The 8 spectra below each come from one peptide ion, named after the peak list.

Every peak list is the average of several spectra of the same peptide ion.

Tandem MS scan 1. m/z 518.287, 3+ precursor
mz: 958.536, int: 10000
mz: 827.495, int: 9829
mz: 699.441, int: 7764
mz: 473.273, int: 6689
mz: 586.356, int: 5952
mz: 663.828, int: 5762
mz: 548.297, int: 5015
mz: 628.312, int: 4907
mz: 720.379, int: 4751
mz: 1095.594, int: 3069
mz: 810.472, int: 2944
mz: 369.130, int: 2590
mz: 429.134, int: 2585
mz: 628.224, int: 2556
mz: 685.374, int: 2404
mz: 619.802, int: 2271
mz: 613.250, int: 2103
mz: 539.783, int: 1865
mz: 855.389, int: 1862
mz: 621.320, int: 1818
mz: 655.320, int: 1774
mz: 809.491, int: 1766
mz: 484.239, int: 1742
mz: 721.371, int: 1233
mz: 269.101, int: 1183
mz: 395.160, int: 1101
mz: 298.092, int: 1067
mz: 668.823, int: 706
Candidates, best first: {"ILAC(+57.02)HMQLLNAIR": 0.99}
Elemental formula: C67H117N21O17S2
Residues the ladder does not order: N10-R13
Fragment ions:
* 958.536 = y8+
* 827.495 = y7+
* 699.441 = y6+
* 473.273 = y4+
* 586.356 = y5+
* 663.828 = y11++
* 548.297 = y9++
* 628.312 = y10++
* 720.379 = y12++
* 1095.594 = y9+
* 810.472 = y7-NH3+
* 369.130 = AC(+57.02)H internal
* 429.134 = C(+57.02)HM internal
* 619.802 = y10-NH3++
* 539.783 = y9-NH3++
* 655.320 = y11-NH3++
* 484.239 = b8++
* 269.101 = HM internal
* 298.092 = C(+57.02)H internal

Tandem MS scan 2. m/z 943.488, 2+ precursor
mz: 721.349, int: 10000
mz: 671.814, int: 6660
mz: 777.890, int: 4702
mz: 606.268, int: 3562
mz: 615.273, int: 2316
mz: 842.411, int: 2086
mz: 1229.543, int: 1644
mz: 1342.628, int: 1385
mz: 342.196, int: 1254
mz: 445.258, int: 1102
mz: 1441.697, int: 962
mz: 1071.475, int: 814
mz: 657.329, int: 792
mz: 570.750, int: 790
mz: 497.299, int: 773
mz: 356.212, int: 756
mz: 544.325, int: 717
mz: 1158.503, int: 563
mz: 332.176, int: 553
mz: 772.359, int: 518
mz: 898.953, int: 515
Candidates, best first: {"IGVAGVC(+57.02)N(+0.98)GGGGASALVLELA": 0.90}
Elemental formula: C80H136N22O28S
Residues the ladder does not order: I1-V6, G9-A13, E19-A21
Fragment ions:
* 1229.543 = b15+
* 1342.628 = b16+
* 342.196 = VLE internal
* 445.258 = y4+
* 1441.697 = b17+
* 1071.475 = b13+
* 657.329 = b7+
* 497.299 = b6+
* 356.212 = LEL internal
* 544.325 = y5+
* 1158.503 = b14+
* 332.176 = y3+
* 772.359 = b8+

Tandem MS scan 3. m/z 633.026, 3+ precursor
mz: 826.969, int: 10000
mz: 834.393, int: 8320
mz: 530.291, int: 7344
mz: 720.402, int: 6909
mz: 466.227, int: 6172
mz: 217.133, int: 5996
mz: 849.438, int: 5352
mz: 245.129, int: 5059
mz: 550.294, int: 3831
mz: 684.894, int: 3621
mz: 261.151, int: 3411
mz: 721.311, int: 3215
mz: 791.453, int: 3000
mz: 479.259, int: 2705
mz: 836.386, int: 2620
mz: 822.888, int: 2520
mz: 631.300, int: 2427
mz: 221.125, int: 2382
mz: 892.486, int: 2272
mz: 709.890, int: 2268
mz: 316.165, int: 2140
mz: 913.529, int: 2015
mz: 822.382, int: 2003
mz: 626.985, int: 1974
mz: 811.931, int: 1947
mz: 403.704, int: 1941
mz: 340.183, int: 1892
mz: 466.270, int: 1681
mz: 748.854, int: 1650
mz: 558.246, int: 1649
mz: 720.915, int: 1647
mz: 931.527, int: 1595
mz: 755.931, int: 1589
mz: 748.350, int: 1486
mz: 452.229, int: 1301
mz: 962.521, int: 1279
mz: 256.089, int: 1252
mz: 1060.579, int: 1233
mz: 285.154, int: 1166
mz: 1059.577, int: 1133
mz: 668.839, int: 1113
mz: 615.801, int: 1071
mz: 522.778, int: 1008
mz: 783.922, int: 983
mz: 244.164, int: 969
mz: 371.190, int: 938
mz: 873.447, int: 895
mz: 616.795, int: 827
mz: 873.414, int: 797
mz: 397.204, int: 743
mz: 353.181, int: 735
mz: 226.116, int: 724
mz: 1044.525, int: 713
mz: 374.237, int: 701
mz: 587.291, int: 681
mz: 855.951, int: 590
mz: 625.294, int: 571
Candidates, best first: {"IMAAAAPMVKPVTLELGGK": 0.99}
Elemental formula: C85H149N21O23S2
Residues the ladder does not order: P7-K10, P11-E15, G17-K19
Fragment ions:
* 826.969 = y17++
* 720.402 = y14++
* 217.133 = a2+
* 245.129 = b2+
* 684.894 = y13++
* 261.151 = y3+
* 791.453 = y16++
* 892.486 = y18++
* 316.165 = b3+
* 913.529 = y9+
* 720.915 = y14++ 13C
* 755.931 = y15++
* 285.154 = AAAA internal
* 374.237 = y4+

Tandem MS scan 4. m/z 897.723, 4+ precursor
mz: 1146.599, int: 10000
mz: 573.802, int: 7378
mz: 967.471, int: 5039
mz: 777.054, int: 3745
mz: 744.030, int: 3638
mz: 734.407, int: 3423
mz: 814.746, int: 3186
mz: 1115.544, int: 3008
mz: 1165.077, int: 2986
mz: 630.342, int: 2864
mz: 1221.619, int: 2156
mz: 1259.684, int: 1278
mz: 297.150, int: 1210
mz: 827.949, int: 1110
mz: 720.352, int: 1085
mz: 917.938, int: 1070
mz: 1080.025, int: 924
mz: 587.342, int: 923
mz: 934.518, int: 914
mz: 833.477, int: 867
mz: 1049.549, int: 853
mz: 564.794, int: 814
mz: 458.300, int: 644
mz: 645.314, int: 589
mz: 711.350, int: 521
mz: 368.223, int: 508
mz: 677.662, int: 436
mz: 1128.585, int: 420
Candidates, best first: {"IVC(+57.02)ANC(+57.02)HLANKPVDIEVPQAVLPDTVFEAVLR": 0.90}
Elemental formula: C159H259N43O47S2
Residues the ladder does not order: I1-E16, A29-R32
Fragment ions:
* 1146.599 = y10+
* 573.802 = y10++
* 967.471 = b17++
* 777.054 = b21+++
* 744.030 = b20+++
* 734.407 = y6+
* 814.746 = b22+++
* 1115.544 = b20++
* 1165.077 = b21++
* 630.342 = y11++
* 1221.619 = b22++
* 1259.684 = y11+
* 297.150 = PQA internal
* 827.949 = y15++
* 720.352 = b19+++
* 917.938 = b16++
* 1080.025 = b19++
* 587.342 = y5+
* 934.518 = y8+
* 833.477 = y7+
* 1049.549 = y9+
* 564.794 = y10-H2O++
* 458.300 = y4+
* 645.314 = b17+++
* 677.662 = b18+++
* 1128.585 = y10-H2O+

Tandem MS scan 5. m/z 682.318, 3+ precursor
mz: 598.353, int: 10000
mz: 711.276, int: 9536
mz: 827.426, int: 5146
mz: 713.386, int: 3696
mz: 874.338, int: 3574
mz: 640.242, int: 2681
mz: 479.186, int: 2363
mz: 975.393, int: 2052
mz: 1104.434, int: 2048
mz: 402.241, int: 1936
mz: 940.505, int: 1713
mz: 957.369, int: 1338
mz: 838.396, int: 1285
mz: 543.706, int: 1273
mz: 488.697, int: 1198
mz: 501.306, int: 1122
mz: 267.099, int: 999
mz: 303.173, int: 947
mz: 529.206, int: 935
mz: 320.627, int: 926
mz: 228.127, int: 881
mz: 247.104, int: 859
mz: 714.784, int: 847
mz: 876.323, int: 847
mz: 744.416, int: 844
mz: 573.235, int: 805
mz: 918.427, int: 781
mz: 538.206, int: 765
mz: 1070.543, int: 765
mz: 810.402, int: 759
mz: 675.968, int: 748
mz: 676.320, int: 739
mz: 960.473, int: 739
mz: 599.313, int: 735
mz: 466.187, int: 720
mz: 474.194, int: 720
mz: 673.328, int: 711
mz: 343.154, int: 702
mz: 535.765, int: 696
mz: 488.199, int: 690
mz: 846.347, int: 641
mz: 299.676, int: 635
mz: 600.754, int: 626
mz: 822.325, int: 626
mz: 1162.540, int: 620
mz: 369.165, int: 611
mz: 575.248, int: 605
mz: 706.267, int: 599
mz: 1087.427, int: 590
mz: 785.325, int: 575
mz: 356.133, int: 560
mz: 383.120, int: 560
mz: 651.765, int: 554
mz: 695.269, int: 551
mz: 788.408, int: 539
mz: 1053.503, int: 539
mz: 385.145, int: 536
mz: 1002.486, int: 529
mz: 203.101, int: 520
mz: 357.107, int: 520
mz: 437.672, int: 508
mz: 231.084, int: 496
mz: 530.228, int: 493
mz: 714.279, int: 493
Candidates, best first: {"HEVC(+57.02)NAYTELN(+0.98)DPVVQR": 0.99}
Elemental formula: C86H133N25O31S
Residues the ladder does not order: H1-E2, V3-N5, L10-N11, Q16-R17
Fragment ions:
* 598.353 = y5+
* 711.276 = b6+
* 713.386 = y6+
* 874.338 = b7+
* 640.242 = b5+
* 479.186 = b8-H2O++
* 975.393 = b8+
* 1104.434 = b9+
* 402.241 = y3+
* 957.369 = b8-H2O+
* 543.706 = b9-H2O++
* 501.306 = y4+
* 267.099 = b2+
* 303.173 = y2+
* 320.627 = b5++
* 228.127 = VQ internal
* 1070.543 = y9+
* 810.402 = y7-H2O+
* 676.320 = precursor-H2O+++
* 535.765 = y9++
* 488.199 = b8++
* 846.347 = a7+
* 299.676 = y5++
* 600.754 = b10-NH3++
* 822.325 = b14++
* 1087.427 = b9-NH3+
* 356.133 = b6++
* 1053.503 = y9-NH3+
* 437.672 = b7++

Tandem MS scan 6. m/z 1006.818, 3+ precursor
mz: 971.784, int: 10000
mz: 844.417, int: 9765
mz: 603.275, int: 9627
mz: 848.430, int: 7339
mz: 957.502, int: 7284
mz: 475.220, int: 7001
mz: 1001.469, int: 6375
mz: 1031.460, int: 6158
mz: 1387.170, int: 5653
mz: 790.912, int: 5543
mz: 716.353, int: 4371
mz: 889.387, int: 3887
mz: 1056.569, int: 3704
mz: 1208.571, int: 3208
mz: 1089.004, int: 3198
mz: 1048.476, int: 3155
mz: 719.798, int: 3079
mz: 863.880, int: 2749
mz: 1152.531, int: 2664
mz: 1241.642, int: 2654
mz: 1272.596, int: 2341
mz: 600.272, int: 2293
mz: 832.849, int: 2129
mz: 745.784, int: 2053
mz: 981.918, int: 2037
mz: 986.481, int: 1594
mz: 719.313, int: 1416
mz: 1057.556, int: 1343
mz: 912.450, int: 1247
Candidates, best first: {"KEFC(+57.02)C(+57.02)NGTVVQDPELGQVIQLQGDQR": 0.90}
Elemental formula: C126H204N38O44S2
Residues the ladder does not order: K1-V10, P13-E14, G16-Q17, G23-R26
Fragment ions:
* 844.417 = y7+
* 603.275 = y5+
* 848.430 = y15++
* 957.502 = y8+
* 475.220 = y4+
* 1031.460 = b18++
* 790.912 = y14++
* 716.353 = y6+
* 889.387 = b15++
* 1056.569 = y9+
* 1208.571 = b21++
* 719.798 = b12++
* 1241.642 = y11+
* 1272.596 = b22++
* 832.849 = b14++
* 981.918 = b17++
* 1057.556 = y9+ 13C
* 912.450 = y16++

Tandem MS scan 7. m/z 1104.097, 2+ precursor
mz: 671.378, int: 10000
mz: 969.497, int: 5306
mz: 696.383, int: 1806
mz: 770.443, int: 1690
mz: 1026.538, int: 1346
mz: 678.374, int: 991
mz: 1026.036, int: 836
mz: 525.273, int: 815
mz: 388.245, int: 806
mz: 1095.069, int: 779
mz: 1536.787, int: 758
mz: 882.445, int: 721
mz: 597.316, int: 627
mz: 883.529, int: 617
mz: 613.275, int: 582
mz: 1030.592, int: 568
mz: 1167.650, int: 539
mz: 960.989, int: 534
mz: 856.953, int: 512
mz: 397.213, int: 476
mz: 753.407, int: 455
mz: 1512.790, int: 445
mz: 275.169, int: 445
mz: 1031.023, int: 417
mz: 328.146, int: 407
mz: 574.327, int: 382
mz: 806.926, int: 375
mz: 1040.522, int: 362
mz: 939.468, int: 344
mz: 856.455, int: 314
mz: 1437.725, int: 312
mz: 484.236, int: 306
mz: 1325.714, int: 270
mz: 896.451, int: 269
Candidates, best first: {"GVLPETVGEGTHFLVPWLQK": 0.99}
Elemental formula: C104H159N25O28
Residues the ladder does not order: G1-V2, P4-E5
Fragment ions:
* 671.378 = y5+
* 969.497 = y17++
* 696.383 = b7+
* 770.443 = y6+
* 1026.538 = y18++ 13C
* 678.374 = b7-H2O+
* 1026.036 = y18++
* 525.273 = PWLQ internal
* 388.245 = y3+
* 1095.069 = precursor-H2O++
* 1536.787 = b15+
* 882.445 = b9+
* 597.316 = b6+
* 883.529 = y7+
* 613.275 = PETVGE internal
* 1030.592 = y8+
* 1167.650 = y9+
* 960.989 = y17-NH3++
* 856.953 = y15++ 13C
* 397.213 = PWL internal
* 753.407 = b8+
* 275.169 = y2+
* 1031.023 = b19++
* 328.146 = PET internal
* 574.327 = y4+
* 1040.522 = b11+
* 939.468 = b10+
* 856.455 = y15++
* 1437.725 = b14+
* 484.236 = PETVG internal
* 1325.714 = y11+

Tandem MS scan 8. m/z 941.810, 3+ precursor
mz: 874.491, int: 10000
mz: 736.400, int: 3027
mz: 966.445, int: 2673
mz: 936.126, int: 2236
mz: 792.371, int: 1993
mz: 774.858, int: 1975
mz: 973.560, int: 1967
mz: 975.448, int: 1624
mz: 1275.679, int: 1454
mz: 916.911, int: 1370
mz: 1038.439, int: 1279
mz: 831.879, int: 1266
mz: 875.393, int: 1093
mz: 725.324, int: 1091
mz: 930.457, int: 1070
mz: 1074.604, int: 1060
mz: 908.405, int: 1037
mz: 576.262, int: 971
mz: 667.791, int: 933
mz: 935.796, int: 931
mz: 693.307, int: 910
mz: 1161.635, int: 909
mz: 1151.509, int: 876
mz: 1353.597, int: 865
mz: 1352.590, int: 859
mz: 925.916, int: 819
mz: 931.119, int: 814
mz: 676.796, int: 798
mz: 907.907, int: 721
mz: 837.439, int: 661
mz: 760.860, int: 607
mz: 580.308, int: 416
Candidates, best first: {"HC(+57.02)PNALVN(+0.98)MISNPVNSTVPIAAEVFK": 0.90}
Elemental formula: C124H199N33O38S2
Residues the ladder does not order: H1-L6, N8-M9, S11-N12, P19-K26
Fragment ions:
* 874.491 = y8+
* 736.400 = y14++
* 966.445 = b18-H2O++
* 936.126 = precursor-NH3+++
* 792.371 = b7+
* 774.858 = b14++
* 973.560 = y9+
* 975.448 = b18++
* 1275.679 = y12+
* 916.911 = b17-H2O++
* 1038.439 = b9+
* 831.879 = b15++
* 875.393 = b16++
* 725.324 = b13++
* 1074.604 = y10+
* 576.262 = b10++
* 667.791 = b12-H2O++
* 935.796 = precursor-H2O+++
* 693.307 = b6+
* 1161.635 = y11+
* 1151.509 = b10+
* 1353.597 = b12+ 13C
* 1352.590 = b12+
* 925.916 = b17++
* 676.796 = b12++

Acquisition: This one is from Zea mays. Method used for fragmentation: CID.